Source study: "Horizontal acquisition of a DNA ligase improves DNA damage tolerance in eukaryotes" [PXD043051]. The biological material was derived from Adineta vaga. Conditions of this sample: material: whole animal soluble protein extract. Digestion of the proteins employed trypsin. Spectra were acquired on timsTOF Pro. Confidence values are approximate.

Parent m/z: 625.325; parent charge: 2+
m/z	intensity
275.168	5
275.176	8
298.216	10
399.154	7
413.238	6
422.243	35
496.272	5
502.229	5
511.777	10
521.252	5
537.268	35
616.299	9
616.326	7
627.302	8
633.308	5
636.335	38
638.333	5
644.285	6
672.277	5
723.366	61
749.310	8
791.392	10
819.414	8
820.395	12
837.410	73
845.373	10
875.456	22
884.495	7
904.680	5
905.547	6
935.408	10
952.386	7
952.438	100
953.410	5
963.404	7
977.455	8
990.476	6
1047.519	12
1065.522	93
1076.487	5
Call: AILDNSVDFAGK [secure]
Mods: none
Elemental formula: C55H88N14O19
Calculated mass: 1248.6350 Da
Intensity explained: 73%
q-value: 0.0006
Neutral mass: 1248.635 Da
Order not shown by the fragments: A1-I2, A10-K12
Assignments:
275.168	5	y3
275.176	8	?
298.216	10	b3
399.154	7	?
413.238	6	b4
422.243	35	y4
496.272	5	?
502.229	5	?
511.777	10	?
521.252	5	?
537.268	35	y5
616.299	9	?
616.326	7	prec-H2O^2+
627.302	8	?
633.308	5	?
636.335	38	y6
638.333	5	?
644.285	6	?
672.277	5	?
723.366	61	y7
749.310	8	?
791.392	10	?
819.414	8	y8-H2O
820.395	12	y8-NH3
837.410	73	y8
845.373	10	?
875.456	22	?
884.495	7	?
904.680	5	?
905.547	6	?
935.408	10	y9-NH3
952.386	7	?
952.438	100	y9
953.410	5	?
963.404	7	?
977.455	8	?
990.476	6	?
1047.519	12	y10-H2O
1065.522	93	y10
1076.487	5	?